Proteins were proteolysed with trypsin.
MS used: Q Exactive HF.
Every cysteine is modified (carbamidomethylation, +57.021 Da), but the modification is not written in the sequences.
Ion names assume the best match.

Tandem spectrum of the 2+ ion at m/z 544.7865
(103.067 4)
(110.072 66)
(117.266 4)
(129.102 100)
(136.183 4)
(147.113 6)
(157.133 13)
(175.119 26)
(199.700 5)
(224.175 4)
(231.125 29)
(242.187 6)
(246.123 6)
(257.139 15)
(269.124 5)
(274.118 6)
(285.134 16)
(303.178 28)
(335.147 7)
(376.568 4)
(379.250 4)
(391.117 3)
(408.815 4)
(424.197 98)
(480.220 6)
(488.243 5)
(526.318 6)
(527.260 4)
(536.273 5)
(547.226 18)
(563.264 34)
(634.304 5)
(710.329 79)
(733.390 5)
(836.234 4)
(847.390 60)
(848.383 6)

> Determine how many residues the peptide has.
The peptide is 8 residues long.

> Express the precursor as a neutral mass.
The calculation (m/z − 1.00728) × 2 returns 1087.558 Da.

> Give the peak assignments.
y1+ +R = 175.119; y2+ +Q = 303.178; y4+ +ME = 563.264; y5+ +F = 710.329; y6+ +H = 847.390; y6++ = 424.197; y7++ +K = 488.243; b2+ +LK = 242.187; b3+ +H = 379.250; b4+ +F = 526.318; b2-H2O+ = 224.175; precursor-NH3++ = 536.273; internal HF-CO = 257.139; internal HF = 285.134; imm(H) = 110.072

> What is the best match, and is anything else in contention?
LKHFMEQR (99%)

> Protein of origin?
Acyl-CoA dehydrogenase family member 10 (ACAD10, Q6JQN1), residues 670 to 677.

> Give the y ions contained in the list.
y1, y2, y4, y5, y6 and y7.